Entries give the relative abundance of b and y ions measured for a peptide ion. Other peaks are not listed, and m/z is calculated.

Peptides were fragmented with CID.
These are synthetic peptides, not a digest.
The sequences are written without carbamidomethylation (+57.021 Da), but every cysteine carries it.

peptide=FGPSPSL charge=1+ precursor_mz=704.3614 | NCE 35
<219.134, 40> <y(2)>, <302.150, 10> <b(3)>, <316.187, 999> <y(3)>, <389.182, 180> <b(4)>, <403.219, 40> <y(4)>, <486.235, 120> <b(5)>, <500.271, 719> <y(5)>, <557.293, 150> <y(6)>, <573.267, 260> <b(6)>

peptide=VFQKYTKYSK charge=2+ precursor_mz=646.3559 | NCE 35
<234.145, 87> <y(2)>, <247.144, 130> <b(2)>, <375.203, 304> <b(3)>, <397.208, 261> <y(3)>, <459.258, 43> <y(7)^2+>, <503.298, 217> <b(4)>, <523.287, 348> <y(8)^2+>, <525.303, 217> <y(4)>, <529.787, 174> <b(8)^2+>, <573.303, 434> <b(9)^2+>
<596.822, 999> <y(9)^2+>, <626.351, 478> <y(5)>, <666.361, 217> <b(5)>, <767.409, 130> <b(6)>, <789.414, 739> <y(6)>, <895.504, 174> <b(7)>, <917.509, 478> <y(7)>, <1045.568, 261> <y(8)>, <1058.567, 261> <b(8)>, <1145.599, 261> <b(9)>

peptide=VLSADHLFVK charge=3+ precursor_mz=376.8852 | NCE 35
<147.113, 20> <y(1)>, <213.160, 150> <b(2)>, <322.200, 10> <y(5)^2+>, <368.703, 20> <b(7)^2+>, <371.229, 480> <b(4)>, <415.232, 20> <y(7)^2+>, <442.237, 30> <b(8)^2+>, <458.748, 999> <y(8)^2+>, <506.334, 60> <y(4)>, <515.290, 170> <y(9)^2+>

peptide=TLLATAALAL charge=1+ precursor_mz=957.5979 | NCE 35
<500.308, 14> <b(5)>, <559.345, 14> <y(6)>, <571.345, 42> <b(6)>, <630.382, 14> <y(7)>, <642.382, 153> <b(7)>, <743.466, 14> <y(8)>, <755.466, 444> <b(8)>, <826.503, 999> <b(9)>

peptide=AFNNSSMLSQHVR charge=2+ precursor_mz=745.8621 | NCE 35
<274.187, 93> <y(2)>, <333.156, 31> <b(3)>, <370.214, 21> <y(6)^2+>, <411.246, 360> <y(3)>, <435.734, 10> <y(7)^2+>, <447.199, 51> <b(4)>, <479.250, 31> <y(8)^2+>, <522.766, 41> <y(9)^2+>, <534.231, 124> <b(5)>, <539.305, 268> <y(4)>
<579.788, 134> <y(10)^2+>, <609.272, 62> <b(11)^2+>, <621.263, 51> <b(6)>, <626.337, 999> <y(5)>, <636.809, 690> <y(11)^2+>, <658.806, 41> <b(12)^2+>, <710.344, 206> <y(12)^2+>, <739.421, 433> <y(6)>, <752.303, 10> <b(7)>, <865.387, 82> <b(8)>
<870.461, 391> <y(7)>, <952.419, 31> <b(9)>, <957.493, 598> <y(8)>, <1044.526, 360> <y(9)>, <1080.478, 62> <b(10)>, <1158.568, 165> <y(10)>, <1217.537, 134> <b(11)>, <1272.611, 62> <y(11)>, <1316.605, 268> <b(12)>

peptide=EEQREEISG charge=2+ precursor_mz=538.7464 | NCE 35
<163.071, 200> <y(2)>, <259.092, 29> <b(2)>, <276.155, 128> <y(3)>, <387.151, 29> <b(3)>, <401.172, 43> <b(6)^2+>, <405.198, 57> <y(4)>, <457.714, 471> <b(7)^2+>, <474.225, 71> <y(8)^2+>, <501.230, 999> <b(8)^2+>, <672.295, 43> <b(5)>
<690.342, 43> <y(6)>, <801.337, 300> <b(6)>, <818.400, 71> <y(7)>, <914.421, 785> <b(7)>

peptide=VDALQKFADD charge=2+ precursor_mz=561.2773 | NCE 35
<215.103, 118> <b(2)>, <249.072, 137> <y(2)>, <286.140, 157> <b(3)>, <298.140, 39> <y(5)^2+>, <320.109, 78> <y(3)>, <328.192, 157> <b(6)^2+>, <362.169, 20> <y(6)^2+>, <399.224, 157> <b(4)>, <418.711, 39> <y(7)^2+>, <437.245, 98> <b(8)^2+>
<454.230, 137> <y(8)^2+>, <467.177, 176> <y(4)>, <494.759, 999> <b(9)^2+>, <511.743, 313> <y(9)^2+>, <527.282, 313> <b(5)>, <595.272, 333> <y(5)>, <655.377, 157> <b(6)>, <723.331, 392> <y(6)>, <802.446, 137> <b(7)>, <836.415, 118> <y(7)>
<873.483, 294> <b(8)>, <907.452, 255> <y(8)>, <988.510, 137> <b(9)>, <1022.479, 39> <y(9)>

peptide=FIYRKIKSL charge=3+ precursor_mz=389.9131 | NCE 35
<219.134, 10> <y(2)>, <261.160, 80> <b(2)>, <372.758, 20> <y(6)^2+>, <454.290, 999> <y(7)^2+>, <460.313, 10> <y(4)>, <475.303, 60> <b(7)^2+>, <510.832, 320> <y(8)^2+>, <518.819, 20> <b(8)^2+>

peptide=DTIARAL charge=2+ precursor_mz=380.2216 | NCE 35
<132.102, 46> <y(1)>, <203.139, 31> <y(2)>, <217.082, 369> <b(2)>, <272.184, 108> <y(5)^2+>, <314.674, 15> <b(6)^2+>, <322.708, 31> <y(6)^2+>, <330.166, 246> <b(3)>, <359.240, 108> <y(3)>, <401.203, 46> <b(4)>, <430.277, 999> <y(4)>
<543.361, 860> <y(5)>, <557.304, 46> <b(5)>, <628.341, 92> <b(6)>